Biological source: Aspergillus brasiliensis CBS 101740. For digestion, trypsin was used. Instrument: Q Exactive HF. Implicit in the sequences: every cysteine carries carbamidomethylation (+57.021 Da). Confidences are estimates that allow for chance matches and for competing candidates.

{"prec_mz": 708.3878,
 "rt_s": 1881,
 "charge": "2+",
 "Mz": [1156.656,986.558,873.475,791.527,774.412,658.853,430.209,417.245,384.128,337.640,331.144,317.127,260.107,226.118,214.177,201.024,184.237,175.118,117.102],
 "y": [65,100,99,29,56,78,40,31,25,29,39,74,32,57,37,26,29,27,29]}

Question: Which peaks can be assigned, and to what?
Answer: 175.118: y_1 | 417.245: y_3 | 774.412: y_6 | 873.475: y_7 | 986.558: y_8 | 1156.656: y_10 | 658.853: y_11++ | 260.107: b_2 | 317.127: b_3 | 430.209: b_4 | 331.144: internal-CGL

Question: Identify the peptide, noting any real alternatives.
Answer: VCGLIVNKDIER
Confidence: 99%

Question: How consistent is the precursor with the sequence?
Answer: Expected m/z 708.3874; deviation +0.6 ppm.

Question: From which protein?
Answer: ABC transporter domain-containing protein (ASPBRDRAFT_29354, A0A1L9UKX1), residues 214 to 225.

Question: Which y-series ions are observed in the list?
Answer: y1, y3, y6, y7, y8, y10 and y11.

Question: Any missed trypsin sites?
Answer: 1, located after K8.